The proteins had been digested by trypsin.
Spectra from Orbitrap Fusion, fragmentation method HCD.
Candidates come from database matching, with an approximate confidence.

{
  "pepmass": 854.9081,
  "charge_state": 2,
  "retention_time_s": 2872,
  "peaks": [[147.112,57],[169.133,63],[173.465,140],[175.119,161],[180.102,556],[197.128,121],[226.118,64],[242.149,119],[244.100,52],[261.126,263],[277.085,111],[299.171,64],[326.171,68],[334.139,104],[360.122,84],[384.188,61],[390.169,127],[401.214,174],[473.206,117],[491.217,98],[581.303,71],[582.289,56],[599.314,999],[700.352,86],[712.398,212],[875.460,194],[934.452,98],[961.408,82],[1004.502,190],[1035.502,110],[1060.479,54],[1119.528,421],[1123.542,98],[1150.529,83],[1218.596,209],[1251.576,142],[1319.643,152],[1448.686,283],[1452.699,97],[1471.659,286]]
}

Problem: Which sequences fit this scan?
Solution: LM[Oxidation]ETVDEYIPTPER [very high]

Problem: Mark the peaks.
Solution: {"y1+": 175.119, "b2-CH4SO+": 197.128, "b2+": 261.126, "int(M[Oxidation]E)": 277.085, "b3-CH4SO+": 326.171, "y3-NH3+": 384.188, "b3+": 390.169, "y3+": 401.214, "b4-H2O+": 473.206, "b4+": 491.217, "y5-H2O+": 581.303, "y5-NH3+": 582.289, "y5+": 599.314, "y6+": 712.398, "y7+": 875.460, "y8+": 1004.502, "y9+": 1119.528, "y10+": 1218.596, "y11+": 1319.643, "y12+": 1448.686}